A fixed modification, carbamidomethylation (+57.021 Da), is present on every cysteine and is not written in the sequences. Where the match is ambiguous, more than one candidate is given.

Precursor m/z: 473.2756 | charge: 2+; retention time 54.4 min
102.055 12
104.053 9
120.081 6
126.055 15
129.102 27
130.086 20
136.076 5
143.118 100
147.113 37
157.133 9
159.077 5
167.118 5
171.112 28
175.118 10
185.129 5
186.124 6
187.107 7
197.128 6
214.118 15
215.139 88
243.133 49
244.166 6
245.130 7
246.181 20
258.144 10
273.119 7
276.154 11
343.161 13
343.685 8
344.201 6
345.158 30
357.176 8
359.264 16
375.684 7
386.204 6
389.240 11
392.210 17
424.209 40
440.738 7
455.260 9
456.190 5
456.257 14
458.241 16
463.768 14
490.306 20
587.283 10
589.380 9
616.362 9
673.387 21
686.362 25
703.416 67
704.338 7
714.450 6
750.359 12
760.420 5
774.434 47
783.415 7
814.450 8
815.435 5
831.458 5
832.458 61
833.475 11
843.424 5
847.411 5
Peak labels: 147.113 (y1), 246.181 (y2), 359.264 (y3), 490.306 (y4), 703.416 (y6), 832.458 (y7), 243.133 (b2), 357.176 (b3), 587.283 (b5), 129.102 (y1-H2O), 130.086 (y1-NH3), 814.450 (y7-H2O), 815.435 (y7-NH3), 215.139 (a2), 343.161 (int ENV), 344.201 (int VMI), 345.158 (int NVM), 458.241 (int NVMI), 102.055 (immonium E), 104.053 (immonium M)
Top candidate: IENVMIVK - 99%
Monoisotopic mass: 944.5365 Da
Error: +0.2 ppm
Backbone bonds with an ion: 7 of 7
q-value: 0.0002
Order taken from the database: none

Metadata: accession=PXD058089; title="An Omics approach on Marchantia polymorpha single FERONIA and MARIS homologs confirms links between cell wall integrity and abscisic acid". Species sampled: Marchantia polymorpha. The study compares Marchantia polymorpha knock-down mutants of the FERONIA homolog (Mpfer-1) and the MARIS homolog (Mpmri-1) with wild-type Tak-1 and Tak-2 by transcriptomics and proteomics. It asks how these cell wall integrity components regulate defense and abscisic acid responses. Experimental condition: run type: fraction series; material: thallus with rhizoids; pooled conditions: Tak-1, Tak-2, Mpfer-1, Mpmri-1; extract: strong cation exchange fractionation; fraction: SCX fraction 6. Proteolysis was carried out with trypsin. Peptides were fragmented with HCD and the spectra were recorded on Q Exactive Plus.